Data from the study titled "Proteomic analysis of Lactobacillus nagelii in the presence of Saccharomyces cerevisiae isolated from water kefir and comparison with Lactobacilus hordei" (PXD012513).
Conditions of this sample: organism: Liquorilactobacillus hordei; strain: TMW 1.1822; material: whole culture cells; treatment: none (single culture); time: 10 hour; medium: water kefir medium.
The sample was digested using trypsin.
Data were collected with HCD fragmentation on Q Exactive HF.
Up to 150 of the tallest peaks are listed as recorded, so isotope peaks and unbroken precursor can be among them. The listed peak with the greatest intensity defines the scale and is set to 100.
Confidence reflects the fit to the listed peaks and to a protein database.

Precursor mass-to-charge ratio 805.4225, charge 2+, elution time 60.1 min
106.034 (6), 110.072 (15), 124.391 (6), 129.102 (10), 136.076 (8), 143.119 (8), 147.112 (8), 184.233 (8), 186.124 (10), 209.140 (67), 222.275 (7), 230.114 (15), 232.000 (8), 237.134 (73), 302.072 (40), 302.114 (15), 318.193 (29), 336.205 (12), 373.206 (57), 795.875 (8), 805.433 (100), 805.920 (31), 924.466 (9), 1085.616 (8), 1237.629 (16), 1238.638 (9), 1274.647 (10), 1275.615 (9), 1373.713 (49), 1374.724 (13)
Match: HVVSGTLNAMNIPEK - 90%
Chemical formula: C69H116N20O22S; Precursor mass error: +0.7 ppm; Backbone bonds with an ion: 4 of 14; From protein: Aminotransferase V (BSQ49_04635, A0A3Q8CXD4); Protein positions: 330-344
What each peak is:
147.11: y1
373.21: y3
1274.65: y12
1373.71: y13
237.13: b2
336.21: b3
1237.63: b12
129.10: y1-H2O
318.19: b3-H2O
209.14: a2
110.07: imm. H
1238.64: b12 13C
1374.72: y13 13C